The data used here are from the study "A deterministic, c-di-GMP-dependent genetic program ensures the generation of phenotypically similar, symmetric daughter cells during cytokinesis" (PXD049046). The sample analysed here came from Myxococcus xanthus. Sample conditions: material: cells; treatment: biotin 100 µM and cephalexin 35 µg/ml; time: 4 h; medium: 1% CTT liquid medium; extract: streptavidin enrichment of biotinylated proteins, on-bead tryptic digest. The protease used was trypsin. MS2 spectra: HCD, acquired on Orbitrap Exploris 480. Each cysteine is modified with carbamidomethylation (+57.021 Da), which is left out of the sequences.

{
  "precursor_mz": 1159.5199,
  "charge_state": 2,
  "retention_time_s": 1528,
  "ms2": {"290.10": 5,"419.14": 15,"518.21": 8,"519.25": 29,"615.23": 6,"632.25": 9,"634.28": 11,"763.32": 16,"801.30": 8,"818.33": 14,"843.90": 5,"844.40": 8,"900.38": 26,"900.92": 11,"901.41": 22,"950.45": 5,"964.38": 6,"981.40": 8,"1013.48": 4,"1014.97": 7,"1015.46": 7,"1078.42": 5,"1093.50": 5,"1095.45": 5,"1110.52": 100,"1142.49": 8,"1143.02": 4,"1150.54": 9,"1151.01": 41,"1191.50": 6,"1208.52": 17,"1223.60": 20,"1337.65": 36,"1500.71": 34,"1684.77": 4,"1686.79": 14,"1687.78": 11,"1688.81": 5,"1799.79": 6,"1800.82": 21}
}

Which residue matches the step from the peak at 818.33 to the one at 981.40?
It works out to 163.07, which fits tyrosine (Y) (residue mass 163.06).

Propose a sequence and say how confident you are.
SSDEVNWYNLPIHEDGSEAR
ID confidence: near certain

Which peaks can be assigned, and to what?
290.10: b3
419.14: b4
518.21: b5
519.25: y5
615.23: b6-NH3
632.25: b6
634.28: y6
763.32: y7
801.30: b7-NH3
818.33: b7
843.90: y14++
844.40: y14++ isotope
900.38: y8
900.92: y15++
950.45: y16++
964.38: b8-NH3
981.40: b8
1014.97: y17++
1078.42: b9-NH3
1093.50: y10-NH3
1110.52: y10
1151.01: precursor-NH3++
1191.50: b10-NH3
1208.52: b10
1223.60: y11
1337.65: y12
1500.71: y13
1684.77: b14
1686.79: y14
1799.79: b15
1800.82: y15

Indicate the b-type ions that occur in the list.
b3, b4, b5, b6, b7, b8, b10, b14 and b15.